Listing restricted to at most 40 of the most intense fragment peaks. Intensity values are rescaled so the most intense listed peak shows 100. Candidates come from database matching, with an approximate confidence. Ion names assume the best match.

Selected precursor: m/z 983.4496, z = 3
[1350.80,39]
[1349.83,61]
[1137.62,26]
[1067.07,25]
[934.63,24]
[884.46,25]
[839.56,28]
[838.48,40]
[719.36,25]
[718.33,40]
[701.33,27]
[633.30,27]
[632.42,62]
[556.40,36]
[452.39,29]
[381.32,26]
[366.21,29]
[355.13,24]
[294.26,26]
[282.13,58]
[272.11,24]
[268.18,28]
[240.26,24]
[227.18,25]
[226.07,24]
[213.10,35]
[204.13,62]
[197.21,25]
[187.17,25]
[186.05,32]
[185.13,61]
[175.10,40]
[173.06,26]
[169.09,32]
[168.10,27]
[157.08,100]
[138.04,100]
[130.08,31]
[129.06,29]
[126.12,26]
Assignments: none
What it could be: unassigned
Measured neutral mass: 2947.327 Da

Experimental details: Source species: Mus musculus. Data were collected on Orbitrap Fusion Lumos. The fragment scans are low resolution (about ±0.5 m/z).